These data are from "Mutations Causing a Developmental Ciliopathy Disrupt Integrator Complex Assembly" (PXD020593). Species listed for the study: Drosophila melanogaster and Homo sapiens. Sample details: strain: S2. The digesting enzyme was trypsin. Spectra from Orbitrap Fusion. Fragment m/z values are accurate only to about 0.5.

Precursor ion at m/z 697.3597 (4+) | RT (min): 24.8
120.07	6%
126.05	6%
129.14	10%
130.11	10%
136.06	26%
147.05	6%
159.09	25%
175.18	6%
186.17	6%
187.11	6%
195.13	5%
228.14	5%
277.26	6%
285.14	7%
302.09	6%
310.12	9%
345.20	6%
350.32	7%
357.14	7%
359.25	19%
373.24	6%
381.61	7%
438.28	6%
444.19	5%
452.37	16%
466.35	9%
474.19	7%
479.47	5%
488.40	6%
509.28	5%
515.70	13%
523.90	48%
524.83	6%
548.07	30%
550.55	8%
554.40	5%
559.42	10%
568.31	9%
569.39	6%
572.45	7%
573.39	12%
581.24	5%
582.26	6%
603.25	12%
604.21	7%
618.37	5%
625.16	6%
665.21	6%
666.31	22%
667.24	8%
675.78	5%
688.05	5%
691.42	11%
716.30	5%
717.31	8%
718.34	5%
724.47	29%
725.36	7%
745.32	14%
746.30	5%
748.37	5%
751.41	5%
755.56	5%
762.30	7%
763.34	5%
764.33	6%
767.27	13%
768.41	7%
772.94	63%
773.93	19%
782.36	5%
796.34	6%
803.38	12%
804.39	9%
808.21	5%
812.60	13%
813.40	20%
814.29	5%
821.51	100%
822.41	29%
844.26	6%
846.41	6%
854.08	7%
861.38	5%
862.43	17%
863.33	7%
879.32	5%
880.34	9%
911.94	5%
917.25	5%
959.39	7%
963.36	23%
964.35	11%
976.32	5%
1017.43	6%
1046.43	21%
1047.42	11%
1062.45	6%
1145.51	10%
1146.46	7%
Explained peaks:
* 120.07 = F immonium
* 129.14 = a1 or y1-H2O
* 136.06 = Y immonium
* 147.05 = y1
* 159.09 = W immonium
* 310.12 = y2
* 438.28 = y3
* 466.35 = b7^2
* 515.70 = y13^3
* 523.90 = b8^2
* 573.39 = b9^2
* 582.26 = b5
* 666.31 = y5
* 667.24 = y5+i
* 717.31 = a6
* 724.47 = y12^2
* 745.32 = b6
* 746.30 = b6+i
* 767.27 = y6
* 768.41 = y6+i
* 772.94 = y13^2
* 821.51 = y14^2
* 880.34 = y7
* 1017.43 = y8
* 1046.43 = b8
* 1047.42 = b8+i
* 1145.51 = b9
Peptide: RKPSLYWDVPPPGFEHITPMQYK
Confidence in the match: 0.99
Chemical formula: C132H192N32O33S
Calculated monoisotopic mass: 2785.4050 Da
Intensity explained: 46%
Protein's organism: Drosophila melanogaster
Neutral mass: 2785.410 Da
Order not shown by the fragments: R1-L5, P12-E15, P19-M20